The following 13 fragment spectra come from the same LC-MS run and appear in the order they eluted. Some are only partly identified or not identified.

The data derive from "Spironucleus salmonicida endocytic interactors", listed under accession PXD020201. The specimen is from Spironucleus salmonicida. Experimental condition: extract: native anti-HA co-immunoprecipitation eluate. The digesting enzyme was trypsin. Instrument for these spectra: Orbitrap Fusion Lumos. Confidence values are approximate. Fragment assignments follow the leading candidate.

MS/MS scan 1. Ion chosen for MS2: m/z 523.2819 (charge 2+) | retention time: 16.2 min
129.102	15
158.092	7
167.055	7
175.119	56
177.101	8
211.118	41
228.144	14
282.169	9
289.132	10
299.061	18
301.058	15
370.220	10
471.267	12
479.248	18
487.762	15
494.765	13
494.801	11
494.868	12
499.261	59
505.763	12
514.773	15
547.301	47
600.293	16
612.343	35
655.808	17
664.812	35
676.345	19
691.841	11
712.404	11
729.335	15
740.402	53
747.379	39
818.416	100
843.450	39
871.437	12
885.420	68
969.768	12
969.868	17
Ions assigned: 158.09 = y1-NH3 | 175.12 = y1 | 177.10 = b4-NH3^2+ | 211.12 = b2-NH3 | 228.14 = b2 | 289.13 = y2-NH3 | 370.22 = b4 | 471.27 = a5 | 479.25 = y8-NH3^2+ | 487.76 = y8^2+ | 499.26 = b5 | 547.30 = y4 | 612.34 = b6 | 676.35 = y5 | 712.40 = a7 | 740.40 = b7 | 747.38 = y6 | 818.42 = y7 | 843.45 = a8 | 871.44 = b8
Candidate: ARAAELQMR
Posterior probability: 99%
Molecular formula: C42H76N16O13S
Explained intensity: 65%
Protein's organism: Spironucleus salmonicida
Order not shown by the fragments: none

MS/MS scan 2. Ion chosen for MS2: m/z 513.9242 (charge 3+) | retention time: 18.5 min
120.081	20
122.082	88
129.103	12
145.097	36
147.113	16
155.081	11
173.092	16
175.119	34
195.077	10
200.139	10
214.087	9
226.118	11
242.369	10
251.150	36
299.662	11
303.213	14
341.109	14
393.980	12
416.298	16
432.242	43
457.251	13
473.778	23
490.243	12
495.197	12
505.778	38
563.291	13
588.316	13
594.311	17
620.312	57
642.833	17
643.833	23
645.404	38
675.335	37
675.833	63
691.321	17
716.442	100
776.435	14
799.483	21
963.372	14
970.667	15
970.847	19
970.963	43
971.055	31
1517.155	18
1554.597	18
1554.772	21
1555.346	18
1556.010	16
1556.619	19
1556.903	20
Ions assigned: 120.08 = immonium F | 145.10 = a2 | 155.08 = b2-H2O | 173.09 = b2 | 175.12 = y1 | 200.14 = y3-NH3^2+ | 303.21 = y2 | 416.30 = y3 | 432.24 = y7^2+ | 473.78 = y8-CH4SO^2+ | 490.24 = y12^3+ | 505.78 = y8^2+ | 563.29 = y9^2+ | 588.32 = y10-CH4SO^2+ | 620.31 = y10^2+ | 645.40 = y5 | 675.34 = y11-H2O^2+ | 675.83 = y11-NH3^2+ | 716.44 = y6 | 799.48 = y7-CH4SO
Candidate: ATQNDFM(ox)ATQLKR
Posterior probability: 99%
Molecular formula: C64H106N20O22S
Explained intensity: 51%
Protein's organism: Spironucleus salmonicida
Order not shown by the fragments: T9-Q10

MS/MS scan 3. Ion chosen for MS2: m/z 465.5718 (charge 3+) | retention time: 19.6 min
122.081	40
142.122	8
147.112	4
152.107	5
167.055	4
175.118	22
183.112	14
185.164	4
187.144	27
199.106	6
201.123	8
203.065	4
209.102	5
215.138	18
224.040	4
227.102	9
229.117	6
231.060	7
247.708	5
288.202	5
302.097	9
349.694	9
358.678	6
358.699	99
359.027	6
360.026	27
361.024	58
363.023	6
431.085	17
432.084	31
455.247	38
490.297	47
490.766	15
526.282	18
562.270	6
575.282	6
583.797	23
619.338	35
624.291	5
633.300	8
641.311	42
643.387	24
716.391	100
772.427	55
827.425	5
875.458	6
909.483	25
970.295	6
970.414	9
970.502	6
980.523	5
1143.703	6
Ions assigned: 175.12 = y1 | 201.12 = a2 | 229.12 = b2 | 288.20 = y2 | 302.10 = int(DDA) | 455.25 = y7^2+ | 490.77 = y8^2+ | 526.28 = y9^2+ | 575.28 = y10-NH3^2+ | 583.80 = y10^2+ | 641.31 = y11^2+ | 643.39 = y5 | 772.43 = y6 | 909.48 = y7 | 980.52 = y8
Candidate: LDDAAHENQLLR
Posterior probability: 99%
Molecular formula: C58H95N19O21
Explained intensity: 31%
Order not shown by the fragments: N8-L10

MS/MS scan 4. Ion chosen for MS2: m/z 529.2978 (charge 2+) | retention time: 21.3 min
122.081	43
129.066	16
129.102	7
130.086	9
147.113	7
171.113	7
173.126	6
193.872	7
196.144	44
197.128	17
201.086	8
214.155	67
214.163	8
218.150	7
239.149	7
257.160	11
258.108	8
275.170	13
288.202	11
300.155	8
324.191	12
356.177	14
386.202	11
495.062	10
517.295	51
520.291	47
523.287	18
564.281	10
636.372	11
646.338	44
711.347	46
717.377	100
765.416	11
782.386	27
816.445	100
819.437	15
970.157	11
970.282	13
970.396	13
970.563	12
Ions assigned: 129.10 = y1-H2O | 130.09 = y1-NH3 | 147.11 = y1 | 171.11 = int(VA) | 201.09 = int(AE) | 214.16 = a2 | 257.16 = y2-H2O | 258.11 = int(EQ) | 275.17 = y2 | 300.16 = int(VAE) | 324.19 = b3-NH3 | 386.20 = y3-H2O | 517.30 = y4 | 520.29 = precursor-H2O^2+ | 523.29 = b5-H2O | 636.37 = b6-H2O | 646.34 = y5 | 717.38 = y6 | 765.42 = b7-H2O | 816.45 = y7
Candidate: QIVAELEQK
Posterior probability: 99%
Molecular formula: C46H80N12O16
Explained intensity: 62%
Protein's organism: Spironucleus salmonicida
Order not shown by the fragments: Q1-I2, L6-E7

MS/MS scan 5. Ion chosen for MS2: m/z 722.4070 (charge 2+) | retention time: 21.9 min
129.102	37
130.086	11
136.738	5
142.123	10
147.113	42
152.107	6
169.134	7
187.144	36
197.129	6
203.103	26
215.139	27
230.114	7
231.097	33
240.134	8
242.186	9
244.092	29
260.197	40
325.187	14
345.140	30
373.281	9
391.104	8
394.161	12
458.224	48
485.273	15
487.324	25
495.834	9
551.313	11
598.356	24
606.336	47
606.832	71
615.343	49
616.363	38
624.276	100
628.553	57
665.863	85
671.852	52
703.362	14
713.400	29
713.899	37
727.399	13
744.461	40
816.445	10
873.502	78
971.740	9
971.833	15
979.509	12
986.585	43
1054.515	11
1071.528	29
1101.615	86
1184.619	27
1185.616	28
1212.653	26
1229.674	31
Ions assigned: 129.10 = y1-H2O | 130.09 = y1-NH3 | 147.11 = y1 | 187.14 = a2 | 197.13 = b2-H2O | 215.14 = b2 | 230.11 = int(TQ) | 242.19 = y2-H2O | 244.09 = int(QD) | 260.20 = y2 | 325.19 = b3-H2O | 345.14 = int(TQD) | 373.28 = y3 | 458.22 = b4 | 485.27 = int(KENL) | 487.32 = y4 | 551.31 = y9^2+ | 598.36 = y5-H2O | 606.34 = y10-H2O^2+ | 606.83 = y10-NH3^2+ | 615.34 = y10^2+ | 616.36 = y5 | 665.86 = y11^2+ | 713.40 = precursor-H2O^2+ | 713.90 = precursor-NH3^2+ | 744.46 = y6 | 873.50 = y7 | 986.59 = y8 | 1071.53 = b9 | 1101.62 = y9 | 1184.62 = b10 | 1185.62 = b10 isotope | 1212.65 = y10-NH3 | 1229.67 = y10
Candidate: LTQDIEKENLLK
Posterior probability: 99%
Molecular formula: C63H110N16O22
Explained intensity: 74%
Protein's organism: Spironucleus salmonicida
Order not shown by the fragments: none

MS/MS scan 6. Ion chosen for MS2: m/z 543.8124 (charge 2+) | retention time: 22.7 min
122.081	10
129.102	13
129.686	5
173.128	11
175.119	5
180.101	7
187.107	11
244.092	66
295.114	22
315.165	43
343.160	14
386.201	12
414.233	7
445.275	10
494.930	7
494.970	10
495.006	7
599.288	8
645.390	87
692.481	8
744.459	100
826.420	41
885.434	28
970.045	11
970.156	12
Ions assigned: 129.10 = y1-H2O | 244.09 = b3 | 315.17 = a4 | 343.16 = b4 | 386.20 = int(TVNA) | 414.23 = int(VTVN) | 445.28 = y4 | 645.39 = y6 | 744.46 = y7
Candidate: AGDVVTVNALK
Posterior probability: 90%
Molecular formula: C47H83N13O16
Explained intensity: 64%
Protein's organism: Spironucleus salmonicida
Order not shown by the fragments: A1-D3, T6-V7, N8-K11

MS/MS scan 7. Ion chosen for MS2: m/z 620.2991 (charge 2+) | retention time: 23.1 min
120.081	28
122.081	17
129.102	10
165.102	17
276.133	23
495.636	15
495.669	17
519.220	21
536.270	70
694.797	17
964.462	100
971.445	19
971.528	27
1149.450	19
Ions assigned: 120.08 = immonium F | 129.10 = y1-H2O | 276.13 = b2 | 536.27 = y4 | 964.46 = y8
Candidate: FQAEIDPYEK
Posterior probability: 60%

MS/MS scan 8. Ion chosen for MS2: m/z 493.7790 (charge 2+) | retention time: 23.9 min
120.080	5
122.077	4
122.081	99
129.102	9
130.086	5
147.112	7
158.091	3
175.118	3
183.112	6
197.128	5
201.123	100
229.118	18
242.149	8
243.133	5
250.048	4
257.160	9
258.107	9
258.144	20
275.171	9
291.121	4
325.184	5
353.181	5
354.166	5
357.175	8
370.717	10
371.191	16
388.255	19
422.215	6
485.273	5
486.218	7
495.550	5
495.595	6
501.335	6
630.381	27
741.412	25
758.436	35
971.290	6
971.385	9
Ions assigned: 129.10 = y1-H2O | 130.09 = y1-NH3 | 147.11 = y1 | 201.12 = a2 | 229.12 = b2 | 242.15 = int(LQ) | 243.13 = int(EI) | 257.16 = y2-H2O | 258.11 = int(QE) | 258.14 = y2-NH3 | 275.17 = y2 | 353.18 = int(LQE-H2O) | 357.18 = b3 | 370.72 = y6-H2O^2+ | 371.19 = int(LQE) | 388.26 = y3 | 486.22 = b4 | 501.34 = y4 | 630.38 = y5 | 741.41 = y6-NH3 | 758.44 = y6
Candidate: DLQEIIQK
Posterior probability: 99%
Molecular formula: C43H75N11O15
Explained intensity: 66%
Protein's organism: Spironucleus salmonicida
Order not shown by the fragments: D1-L2

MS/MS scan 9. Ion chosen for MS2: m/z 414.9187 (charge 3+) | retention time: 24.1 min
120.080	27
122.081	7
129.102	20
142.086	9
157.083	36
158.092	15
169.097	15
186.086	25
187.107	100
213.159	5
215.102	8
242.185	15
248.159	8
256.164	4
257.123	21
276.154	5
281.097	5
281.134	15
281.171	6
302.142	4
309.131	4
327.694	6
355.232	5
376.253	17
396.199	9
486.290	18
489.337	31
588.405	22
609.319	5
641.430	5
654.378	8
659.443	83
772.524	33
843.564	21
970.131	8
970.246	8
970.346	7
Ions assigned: 129.10 = y1-H2O | 158.09 = int(NA-CO) | 186.09 = int(NA) | 187.11 = a2 | 213.16 = int(VI) | 215.10 = b2 | 242.19 = int(IK) | 248.16 = y2 | 256.16 = int(AAI) | 257.12 = int(NAA) | 355.23 = int(AIAV) | 376.25 = y3 | 489.34 = y4 | 588.41 = y5 | 641.43 = y6-H2O | 659.44 = y6 | 772.52 = y7 | 843.56 = y8
Candidate: DVNAAIAVIKTK
Posterior probability: 99%
Molecular formula: C55H99N15O17
Explained intensity: 69%
Order not shown by the fragments: D1-V2, N3-A4, T11-K12

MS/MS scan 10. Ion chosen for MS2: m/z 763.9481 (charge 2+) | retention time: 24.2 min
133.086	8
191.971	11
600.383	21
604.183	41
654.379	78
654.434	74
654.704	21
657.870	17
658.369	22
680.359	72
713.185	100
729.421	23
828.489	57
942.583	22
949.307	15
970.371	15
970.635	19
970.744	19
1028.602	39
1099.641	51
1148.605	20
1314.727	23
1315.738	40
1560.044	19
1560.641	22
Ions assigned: 600.38 = y5 | 657.87 = y13^2+ | 658.37 = y13^2+ isotope | 729.42 = y6 | 828.49 = y7 | 1028.60 = y9 | 1099.64 = y10 | 1314.73 = y13
Candidate: VISGAASLVEPIKSR
Posterior probability: 90%
Molecular formula: C67H119N19O21
Explained intensity: 30%
Order not shown by the fragments: V1-I2, S3-A5, S7-L8, P11-R15

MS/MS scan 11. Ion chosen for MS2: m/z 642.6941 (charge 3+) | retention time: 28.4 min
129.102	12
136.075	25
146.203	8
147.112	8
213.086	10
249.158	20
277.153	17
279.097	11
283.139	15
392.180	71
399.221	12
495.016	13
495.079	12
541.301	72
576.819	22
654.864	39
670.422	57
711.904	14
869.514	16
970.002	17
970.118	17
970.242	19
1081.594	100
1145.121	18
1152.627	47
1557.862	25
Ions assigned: 129.10 = y1-H2O | 136.08 = immonium Y | 147.11 = y1 | 213.09 = int(PD) | 249.16 = a2 | 277.15 = b2 | 279.10 = int(YD) | 283.14 = int(PNA) | 392.18 = b3 | 399.22 = int(DLLG) | 541.30 = y10^2+ | 576.82 = y11^2+ | 654.86 = y13^2+ | 670.42 = y6 | 869.51 = y8 | 1081.59 = y10 | 1152.63 = y11
Candidate: LYDLLGVAPDAQPNAIKK
Posterior probability: 90%
Molecular formula: C88H144N22O26
Explained intensity: 79%
Protein's organism: Spironucleus salmonicida
Order not shown by the fragments: L1-Y2, G6-V7, P9-D10, A11-Q12, P13-K17

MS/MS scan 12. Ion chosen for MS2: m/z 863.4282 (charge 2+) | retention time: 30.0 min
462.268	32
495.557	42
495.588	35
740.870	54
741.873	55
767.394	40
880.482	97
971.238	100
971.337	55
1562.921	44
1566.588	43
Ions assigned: 462.27 = y4 | 740.87 = y13^2+ | 767.39 = y7 | 880.48 = y8
Candidate: SASPM(ox)DQLLAFSSISR
Posterior probability: 90%
Molecular formula: C73H120N20O26S
Explained intensity: 37%
Protein's organism: Spironucleus salmonicida
Order not shown by the fragments: S1-S3, P4-L8, A10-S12, S13-R16

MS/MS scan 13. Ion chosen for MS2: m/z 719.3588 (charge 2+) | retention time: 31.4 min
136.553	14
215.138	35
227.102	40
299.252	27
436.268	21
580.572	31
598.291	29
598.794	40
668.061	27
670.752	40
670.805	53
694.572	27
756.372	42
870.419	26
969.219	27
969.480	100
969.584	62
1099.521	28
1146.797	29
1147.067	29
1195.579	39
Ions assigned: 215.14 = a2 | 598.29 = y10^2+ | 598.79 = y10^2+ isotope | 756.37 = y6 | 870.42 = y7 | 969.48 = y8 | 1195.58 = y10
Candidate: ELPEVNPFYAMK
Posterior probability: 90%
Molecular formula: C67H100N14O19S
Explained intensity: 41%
Protein's organism: Spironucleus salmonicida
Order not shown by the fragments: E1-L2, P3-E4, P7-K12